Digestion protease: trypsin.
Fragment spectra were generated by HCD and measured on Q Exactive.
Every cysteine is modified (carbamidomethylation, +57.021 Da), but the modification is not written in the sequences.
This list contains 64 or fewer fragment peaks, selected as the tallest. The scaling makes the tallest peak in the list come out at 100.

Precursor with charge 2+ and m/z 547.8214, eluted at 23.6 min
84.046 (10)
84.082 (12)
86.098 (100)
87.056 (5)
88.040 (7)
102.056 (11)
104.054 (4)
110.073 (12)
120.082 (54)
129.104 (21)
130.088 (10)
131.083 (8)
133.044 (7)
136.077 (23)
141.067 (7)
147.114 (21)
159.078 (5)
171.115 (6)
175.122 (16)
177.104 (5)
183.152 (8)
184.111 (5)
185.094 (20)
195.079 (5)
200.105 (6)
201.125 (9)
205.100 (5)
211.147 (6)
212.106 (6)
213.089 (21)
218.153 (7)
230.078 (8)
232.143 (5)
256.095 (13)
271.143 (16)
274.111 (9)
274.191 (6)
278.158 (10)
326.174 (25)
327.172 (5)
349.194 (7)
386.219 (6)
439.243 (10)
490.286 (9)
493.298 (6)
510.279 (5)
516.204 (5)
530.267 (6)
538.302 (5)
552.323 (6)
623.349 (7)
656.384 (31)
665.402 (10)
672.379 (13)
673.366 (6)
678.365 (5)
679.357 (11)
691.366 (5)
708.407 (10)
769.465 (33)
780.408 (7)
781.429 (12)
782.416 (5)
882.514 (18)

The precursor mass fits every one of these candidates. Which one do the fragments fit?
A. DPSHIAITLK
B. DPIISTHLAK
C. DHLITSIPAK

The peptide is DPIISTHLAK (B).

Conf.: secure
Interpreted peaks: 86.098 = Imm-L/I; 769.465 = y7; 656.384 = y6; 326.174 = b3; 129.104 = y1-18; 213.089 = b2; 147.114 = y1; 185.094 = a2; 110.073 = Imm-H; 84.082 = Imm-K-17; 130.088 = y1-17; 439.243 = b8^2; 201.125 = y2-17; 183.152 = internal PI-28; 88.040 = a1; 218.153 = y2; 211.147 = internal PI; 552.323 = y5-17; 195.079 = b2-18